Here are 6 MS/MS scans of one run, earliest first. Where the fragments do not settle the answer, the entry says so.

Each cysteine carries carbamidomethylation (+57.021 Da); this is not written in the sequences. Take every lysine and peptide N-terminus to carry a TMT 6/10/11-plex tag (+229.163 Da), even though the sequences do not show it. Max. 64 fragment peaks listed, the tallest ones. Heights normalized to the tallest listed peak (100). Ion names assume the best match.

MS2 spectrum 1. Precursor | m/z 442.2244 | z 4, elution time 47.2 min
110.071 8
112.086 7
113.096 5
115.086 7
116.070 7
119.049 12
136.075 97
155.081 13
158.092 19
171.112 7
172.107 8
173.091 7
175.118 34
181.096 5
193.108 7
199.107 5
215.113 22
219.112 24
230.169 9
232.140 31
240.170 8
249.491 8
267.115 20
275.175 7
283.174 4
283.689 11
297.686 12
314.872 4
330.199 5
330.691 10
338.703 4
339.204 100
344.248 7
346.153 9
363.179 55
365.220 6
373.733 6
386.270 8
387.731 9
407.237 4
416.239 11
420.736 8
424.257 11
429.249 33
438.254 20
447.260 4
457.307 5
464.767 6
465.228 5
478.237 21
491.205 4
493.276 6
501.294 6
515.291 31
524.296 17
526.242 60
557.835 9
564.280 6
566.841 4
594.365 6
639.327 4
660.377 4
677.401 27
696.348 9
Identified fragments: 339.20: b4-H3PO4(2+); 136.08: immonium Y; 526.24: y4; 363.18: y3; 175.12: y1; 515.29: b8-H3PO4(2+); 232.14: y2; 677.40: b4-H3PO4; 215.11: y2-NH3; 478.24: b6-H2O(2+); 438.25: b6-H3PO4(2+); 158.09: y1-NH3; 155.08: int PG; 297.69: b3(2+); 346.15: y3-NH3; 387.73: b5-H3PO4(2+); 230.17: tag ion; 696.35: y6; 386.27: b1; 110.07: immonium H; 171.11: int GI; 112.09: immonium R-NH3; 594.37: b3; 564.28: b8(2+); 199.11: int PT; 181.10: int PT-H2O; 457.31: b2; 639.33: y5
Match: RAHT(+79.97)PTPGIYMGR
Assignment confidence: 99%
Formula: C71[13C]4H122N22[15N]O22PS; Theoretical neutral mass: 1764.8698 Da; Protein's organism: Homo sapiens; Order not fixed by the main ion series: T4-P7

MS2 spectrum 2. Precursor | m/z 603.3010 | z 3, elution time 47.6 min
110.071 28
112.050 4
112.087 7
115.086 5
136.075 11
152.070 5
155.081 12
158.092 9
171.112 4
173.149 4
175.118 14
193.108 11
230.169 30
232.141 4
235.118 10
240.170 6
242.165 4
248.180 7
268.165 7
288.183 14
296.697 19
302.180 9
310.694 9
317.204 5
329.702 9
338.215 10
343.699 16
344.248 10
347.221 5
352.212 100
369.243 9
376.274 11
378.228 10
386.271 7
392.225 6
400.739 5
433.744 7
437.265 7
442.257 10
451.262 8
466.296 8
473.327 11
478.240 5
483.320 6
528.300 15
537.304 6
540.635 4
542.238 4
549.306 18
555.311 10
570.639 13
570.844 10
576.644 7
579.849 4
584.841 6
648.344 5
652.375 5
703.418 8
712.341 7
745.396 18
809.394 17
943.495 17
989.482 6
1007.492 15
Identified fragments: 352.21: b4-H3PO4(2+); 230.17: tag ion; 110.07: immonium H; 745.40: y7-CH4SO; 943.50: y9-CH4SO; 809.39: y7; 1007.49: y9; 528.30: b8-H3PO4(2+); 175.12: y1; 570.64: prec-H3PO4(3+); 155.08: int PG; 136.08: immonium Y; 235.12: int PH; 310.69: b3(2+); 158.09: y1-NH3; 302.18: b3-NH3(2+); 703.42: b4-H3PO4; 451.26: b6-H3PO4(2+); 466.30: b2-NH3; 386.27: b1; 112.09: immonium R-NH3; 268.17: int PGI; 712.34: y6; 584.84: b9-H3PO4(2+); 989.48: y9-H2O; 483.32: b2; 478.24: y4-CH4SO; 648.34: y6-CH4SO; 400.74: b5-H3PO4(2+); 232.14: y2; 542.24: y4; 171.11: int GI; 242.17: b2(2+)
Match: RPHT(+79.97)PTPGIYM(+15.99)GR
Assignment confidence: 99%
Formula: C73[13C]4H124N22[15N]O23PS; Theoretical neutral mass: 1806.8803 Da; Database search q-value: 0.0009; Protein's organism: Homo sapiens; Order not fixed by the main ion series: P5-T6, G8-I9, Y10-M11

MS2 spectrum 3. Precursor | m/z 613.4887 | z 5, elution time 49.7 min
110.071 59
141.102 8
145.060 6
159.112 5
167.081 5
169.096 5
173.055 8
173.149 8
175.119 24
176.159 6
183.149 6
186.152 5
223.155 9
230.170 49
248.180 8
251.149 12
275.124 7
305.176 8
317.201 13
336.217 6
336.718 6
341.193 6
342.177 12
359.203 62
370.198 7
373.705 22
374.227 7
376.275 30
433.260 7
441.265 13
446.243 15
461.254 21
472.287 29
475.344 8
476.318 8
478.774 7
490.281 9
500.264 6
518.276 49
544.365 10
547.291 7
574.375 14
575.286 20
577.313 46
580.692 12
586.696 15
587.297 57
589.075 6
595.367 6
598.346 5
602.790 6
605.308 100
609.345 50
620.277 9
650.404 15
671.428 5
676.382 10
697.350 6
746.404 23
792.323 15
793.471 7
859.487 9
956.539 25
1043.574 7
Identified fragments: 605.31: b5; 359.20: y3; 110.07: immonium H; 587.30: b5-H2O; 609.35: y5; 230.17: tag ion; 518.28: b4; 577.31: a5; 472.29: y4; 956.54: y8; 175.12: y1; 746.40: y6; 373.71: y6(2+); 461.25: b3; 317.20: b1; 251.15: int IH; 342.18: y3-NH3; 490.28: a4; 859.49: y7; 223.16: int IH-CO; 305.18: y5(2+); 173.06: int GN(+0.98); 433.26: a3; 478.77: y8(2+); 275.12: int HH; 374.23: b2; 1043.57: y9; 341.19: y3-H2O; 145.06: int GS; 500.26: b4-H2O; 598.35: int PIHHI
Match: SGSGSVGN(+0.98)GS(+79.97)SRYSPSQNSPIHHIPSR with an M+1 precursor
Assignment confidence: 60%
Next best: SGSGSVGNGS(+79.97)SRYSPSQN(+0.98)SPIHHIPSR with an M+1 precursor (10%)

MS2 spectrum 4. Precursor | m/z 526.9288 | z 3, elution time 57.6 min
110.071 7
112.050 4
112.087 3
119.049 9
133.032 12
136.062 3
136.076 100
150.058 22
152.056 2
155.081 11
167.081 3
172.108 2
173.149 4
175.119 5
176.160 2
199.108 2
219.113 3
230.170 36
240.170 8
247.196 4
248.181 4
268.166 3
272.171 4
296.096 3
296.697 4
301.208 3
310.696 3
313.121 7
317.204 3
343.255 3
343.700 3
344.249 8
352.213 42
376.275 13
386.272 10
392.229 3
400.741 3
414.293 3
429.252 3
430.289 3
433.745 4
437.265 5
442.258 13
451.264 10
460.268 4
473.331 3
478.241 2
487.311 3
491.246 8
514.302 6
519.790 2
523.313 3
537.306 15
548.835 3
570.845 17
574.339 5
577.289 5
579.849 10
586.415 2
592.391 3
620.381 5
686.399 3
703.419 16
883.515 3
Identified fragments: 136.08: immonium Y; 352.21: b4-H3PO4(2+); 230.17: tag ion; 150.06: y1; 703.42: b4-H3PO4; 155.08: int PG; 386.27: b1; 451.26: b6-H3PO4(2+); 491.25: b6-H2O(2+); 313.12: y2; 110.07: immonium H; 577.29: b8(2+); 620.38: b3; 268.17: int PGI; 400.74: b5-H3PO4(2+); 310.70: b3(2+); 112.09: immonium R-NH3; 592.39: a3; 199.11: int PT
Match: RPHT(+79.97)PTPGIYM
Assignment confidence: 95%
Formula: C65[13C]4H109N17[15N]O20PS; Theoretical neutral mass: 1577.7628 Da; Protein's organism: Homo sapiens; Order not fixed by the main ion series: P2-H3, T4-G8

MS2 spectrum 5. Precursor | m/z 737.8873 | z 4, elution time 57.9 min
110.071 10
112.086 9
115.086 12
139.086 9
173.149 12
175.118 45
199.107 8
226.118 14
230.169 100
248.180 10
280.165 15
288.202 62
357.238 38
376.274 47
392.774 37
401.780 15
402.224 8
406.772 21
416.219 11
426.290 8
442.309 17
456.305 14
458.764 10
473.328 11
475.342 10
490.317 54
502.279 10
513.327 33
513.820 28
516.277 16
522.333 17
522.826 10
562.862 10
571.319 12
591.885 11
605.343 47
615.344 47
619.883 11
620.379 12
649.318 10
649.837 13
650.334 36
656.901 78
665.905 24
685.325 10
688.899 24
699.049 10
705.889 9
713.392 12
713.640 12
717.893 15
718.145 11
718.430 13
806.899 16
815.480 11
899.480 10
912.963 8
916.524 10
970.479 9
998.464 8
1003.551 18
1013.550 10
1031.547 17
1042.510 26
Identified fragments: 230.17: tag ion; 288.20: y2; 615.34: y5; 175.12: y1; 357.24: b3-H3PO4(2+); 650.33: y11(2+); 513.33: b6-H3PO4(2+); 1042.51: y9; 406.77: b4-H3PO4(2+); 456.31: b5-H3PO4(2+); 620.38: b8-H3PO4(2+) isotope; 619.88: b8-H3PO4(2+); 562.86: b7-H3PO4(2+); 112.09: immonium R-NH3; 912.96: y16(2+)
Match: KGS(+79.97)VVNVNPTNTRPQSDTPEIR with an M+1 precursor
Assignment confidence: 50%

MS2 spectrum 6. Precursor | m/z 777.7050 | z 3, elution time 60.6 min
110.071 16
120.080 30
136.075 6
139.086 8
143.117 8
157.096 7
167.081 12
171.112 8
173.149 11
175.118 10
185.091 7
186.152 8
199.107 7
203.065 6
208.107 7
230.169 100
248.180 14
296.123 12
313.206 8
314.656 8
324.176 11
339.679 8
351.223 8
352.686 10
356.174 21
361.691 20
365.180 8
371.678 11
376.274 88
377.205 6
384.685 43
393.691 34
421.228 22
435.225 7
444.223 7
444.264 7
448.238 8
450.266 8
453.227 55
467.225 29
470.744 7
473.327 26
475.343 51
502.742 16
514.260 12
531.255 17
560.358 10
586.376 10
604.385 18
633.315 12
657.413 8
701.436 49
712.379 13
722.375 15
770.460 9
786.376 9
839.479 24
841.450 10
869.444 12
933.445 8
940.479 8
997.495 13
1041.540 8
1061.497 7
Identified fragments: 230.17: tag ion; 376.27: y1; 475.34: y2; 701.44: y4; 384.69: b6-H2O(2+); 393.69: b6(2+); 120.08: immonium F; 467.23: b7(2+); 356.17: b5-H2O(2+); 604.39: y3; 531.26: b9(2+); 110.07: immonium H; 502.74: b8(2+); 722.38: b6-CH4SO; 997.50: b9-CH4SO; 869.44: b7-CH4SO; 514.26: b2; 586.38: y3-H2O; 770.46: y5-H3PO4; 786.38: b6; 143.12: int GI-CO; 171.11: int GI; 450.27: b2-CH4SO; 933.45: b7; 365.18: b5(2+); 351.22: y4(2+); 314.66: b4(2+); 940.48: b8-CH4SO; 1061.50: b9; 377.21: b1; 203.07: int DS
Match: M(+15.99)HGGTGFAGIDSSS(+79.97)PEVK
Assignment confidence: 80%
Next best: M(+15.99)HGGTGFAGIDS(+79.97)SSPEVK (10%); M(+15.99)HGGTGFAGIDSS(+79.97)SPEVK (10%)
Too few site-determining ions to place the modification firmly.
Protein's organism: Homo sapiens

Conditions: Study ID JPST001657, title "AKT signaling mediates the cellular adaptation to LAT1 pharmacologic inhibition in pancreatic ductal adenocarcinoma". Sample organism: Homo sapiens. The study asks how pancreatic cancer cells adapt to pharmacologic inhibition of the amino acid transporter LAT1. MIA PaCa-2 cells were treated with the LAT1 inhibitor JPH203, and a second experiment combined it with the AKT inhibitor MK-2206. Each experiment is one TMT-multiplexed set: the phosphoproteomics set was enriched by IMAC and run as several fractions, and the combination set was run as two runs. enzyme=trypsin. Acquisition was done on Q Exactive.